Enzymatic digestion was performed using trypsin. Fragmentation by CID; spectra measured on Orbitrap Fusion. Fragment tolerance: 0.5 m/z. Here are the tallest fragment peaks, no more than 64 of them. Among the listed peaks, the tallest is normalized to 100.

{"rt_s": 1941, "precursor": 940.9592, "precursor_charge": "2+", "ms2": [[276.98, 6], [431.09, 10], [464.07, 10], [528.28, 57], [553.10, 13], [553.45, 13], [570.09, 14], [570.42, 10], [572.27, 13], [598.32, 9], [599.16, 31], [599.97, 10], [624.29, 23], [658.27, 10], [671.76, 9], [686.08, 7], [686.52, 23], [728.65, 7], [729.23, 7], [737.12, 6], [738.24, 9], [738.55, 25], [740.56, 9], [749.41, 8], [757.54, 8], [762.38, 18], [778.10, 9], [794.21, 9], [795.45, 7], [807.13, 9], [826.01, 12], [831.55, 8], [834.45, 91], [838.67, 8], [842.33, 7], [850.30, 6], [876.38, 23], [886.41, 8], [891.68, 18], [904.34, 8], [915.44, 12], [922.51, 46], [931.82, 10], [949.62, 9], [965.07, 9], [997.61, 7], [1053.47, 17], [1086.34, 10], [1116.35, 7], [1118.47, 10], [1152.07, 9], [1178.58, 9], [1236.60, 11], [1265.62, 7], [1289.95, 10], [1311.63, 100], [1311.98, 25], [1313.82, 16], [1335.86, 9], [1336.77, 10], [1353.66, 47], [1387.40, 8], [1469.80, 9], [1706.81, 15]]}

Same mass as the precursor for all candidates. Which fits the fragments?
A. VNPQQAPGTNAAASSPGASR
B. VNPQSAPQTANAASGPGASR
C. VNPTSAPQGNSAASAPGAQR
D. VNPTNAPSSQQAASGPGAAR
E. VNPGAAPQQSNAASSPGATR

Candidate C, VNPTSAPQGNSAASAPGAQR. Matched b and y ions stand at 4 for A, 3 for B, 16 for C, 8 for D and 6 for E.

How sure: firm, 99%
Identified fragments:
431.09 y4
528.28 y5
570.42 b6
599.16 y6
599.97 y6 iso1
686.52 y7
757.54 y8
834.45 b9-H2O or y18++
891.68 y19++
915.44 y10
931.82 parent-H2O++
1053.47 b11
1178.58 b13-NH3
1265.62 b14-NH3
1311.63 y14
1353.66 b15
1469.80 y16
1706.81 b19